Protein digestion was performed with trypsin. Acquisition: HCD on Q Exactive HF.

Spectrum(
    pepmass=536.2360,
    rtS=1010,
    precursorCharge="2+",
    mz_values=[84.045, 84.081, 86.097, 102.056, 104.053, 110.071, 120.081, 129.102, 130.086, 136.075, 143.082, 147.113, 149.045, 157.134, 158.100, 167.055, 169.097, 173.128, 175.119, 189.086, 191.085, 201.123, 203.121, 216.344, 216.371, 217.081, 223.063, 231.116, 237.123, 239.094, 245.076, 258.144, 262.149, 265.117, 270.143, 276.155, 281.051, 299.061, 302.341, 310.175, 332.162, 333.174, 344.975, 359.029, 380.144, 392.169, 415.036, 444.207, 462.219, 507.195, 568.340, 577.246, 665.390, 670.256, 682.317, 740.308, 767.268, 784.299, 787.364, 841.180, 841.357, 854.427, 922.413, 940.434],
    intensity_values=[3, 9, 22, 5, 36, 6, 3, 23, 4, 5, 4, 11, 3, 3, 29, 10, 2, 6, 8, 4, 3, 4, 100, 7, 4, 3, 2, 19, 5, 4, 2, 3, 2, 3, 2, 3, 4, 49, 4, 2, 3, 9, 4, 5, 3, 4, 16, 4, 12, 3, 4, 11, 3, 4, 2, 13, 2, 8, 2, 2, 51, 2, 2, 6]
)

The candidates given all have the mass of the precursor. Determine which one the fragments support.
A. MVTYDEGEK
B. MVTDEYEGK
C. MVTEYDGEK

A, i.e. MVTYDEGEK.

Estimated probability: 99%
Ions assigned:
84.045 Imm-E-H2O
84.081 Imm-K-NH3
102.056 Imm-E
104.053 Imm-M
129.102 y1-H2O
130.086 y1-NH3
136.075 Imm-Y
147.113 y1
173.128 internal VT-CO
201.123 internal VT
203.121 a2
217.081 internal DE-CO
231.116 b2
237.123 internal TY-CO
245.076 internal DE
258.144 y2-H2O
265.117 internal TY
276.155 y2
332.162 b3
333.174 y3
380.144 internal TYD
444.207 y4-H2O
462.219 y4
577.246 y5
740.308 y6
841.357 y7
922.413 y8-H2O
940.434 y8
Likely also present: SSINYDGC[Carbamidomethyl]R, 2+, precursor 536.23. Ions: y1 175.119, y3 392.169, y4 507.195, y5 670.256, y6 784.299